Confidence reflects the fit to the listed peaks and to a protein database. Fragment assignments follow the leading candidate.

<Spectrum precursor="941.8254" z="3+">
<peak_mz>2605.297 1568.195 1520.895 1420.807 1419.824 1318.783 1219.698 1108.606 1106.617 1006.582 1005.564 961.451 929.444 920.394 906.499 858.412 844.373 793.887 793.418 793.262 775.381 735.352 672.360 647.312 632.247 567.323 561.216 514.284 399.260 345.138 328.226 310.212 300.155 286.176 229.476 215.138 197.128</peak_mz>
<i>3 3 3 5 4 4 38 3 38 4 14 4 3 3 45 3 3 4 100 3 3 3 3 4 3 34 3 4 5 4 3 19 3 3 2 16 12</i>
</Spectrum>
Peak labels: 197.128 b2-H2O+ | 215.138 b2+ | 286.176 int. TLA | 300.155 int. LAD | 310.212 b3-H2O+ | 328.226 b3+ | 345.138 int. ADSA | 399.260 b4+ | 514.284 b5+ | 567.323 y5+ | 647.312 int. PEPSHV | 672.360 b7+ | 793.418 y7+ | 858.412 b9+ | 906.499 y8+ | 929.444 b10+ | 1005.564 y9+ | 1106.617 y10+ | 1219.698 y11+ | 1318.783 y12+ | 1419.824 y13+ | 1520.895 y14+
Rank 1: ITLADSAADASTDATTVITVLPEPSHVK, probability 99%
Molecular formula: C122H203N31O45 | Explained intensity: 88% | Backbone bonds with an ion: 16 of 27 | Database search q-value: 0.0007 | Protein match: 3-hydroxyisobutyrate dehydrogenase (BJF96_g8398, A0A2J8FI88) | Location: 83-110

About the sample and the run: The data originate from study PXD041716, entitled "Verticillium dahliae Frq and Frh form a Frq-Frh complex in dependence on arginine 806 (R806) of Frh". Source species: Verticillium dahliae JR2. Sample conditions: strain: JR2; material: mycelium; medium: simulated xylem medium; time: 2 days; extract: GFP pull-down eluate. Cleaved with trypsin. The instrument was Q Exactive HF. Peaks come from MaxQuant's processed lists, in which most multiply charged fragments are given as 1+.